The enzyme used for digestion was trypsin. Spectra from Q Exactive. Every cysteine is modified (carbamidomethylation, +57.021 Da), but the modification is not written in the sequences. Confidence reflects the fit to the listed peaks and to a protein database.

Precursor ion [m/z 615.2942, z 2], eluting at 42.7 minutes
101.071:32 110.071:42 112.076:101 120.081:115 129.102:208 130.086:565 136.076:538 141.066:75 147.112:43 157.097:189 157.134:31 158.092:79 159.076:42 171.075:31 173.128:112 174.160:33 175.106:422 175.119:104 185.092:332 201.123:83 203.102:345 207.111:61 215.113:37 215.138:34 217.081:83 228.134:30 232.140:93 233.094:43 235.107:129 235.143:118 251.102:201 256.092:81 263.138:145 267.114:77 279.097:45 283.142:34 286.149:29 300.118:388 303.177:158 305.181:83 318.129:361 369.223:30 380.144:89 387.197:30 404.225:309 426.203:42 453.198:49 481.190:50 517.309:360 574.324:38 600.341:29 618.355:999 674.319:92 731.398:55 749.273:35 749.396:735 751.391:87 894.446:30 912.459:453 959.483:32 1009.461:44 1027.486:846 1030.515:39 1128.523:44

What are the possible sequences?
TTDYMTLTAGR
How sure: 99%

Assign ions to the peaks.
imm. Y 136.076; y(1)-NH3 158.092; a(2) 175.106; y(1) 175.119; b(2)-H2O 185.092; b(2) 203.102; y(2)-NH3 215.113; TL internal 215.138; TD internal 217.081; y(2) 232.140; MT internal 233.094; DY-CO internal 251.102; DY internal 279.097; y(3)-NH3 286.149; b(3)-H2O 300.118; y(3) 303.177; b(3) 318.129; TDY internal 380.144; y(4)-NH3 387.197; y(4) 404.225; a(4) 453.198; b(4) 481.190; y(5) 517.309; y(6)-H2O 600.341; y(6) 618.355; y(7) 749.396; y(8)-H2O 894.446; y(8) 912.459; y(9) 1027.486; y(10) 1128.523

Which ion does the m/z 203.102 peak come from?
The peak at m/z 203.102 belongs to b(2), i.e. the first 2 residues (TT), charge 1+.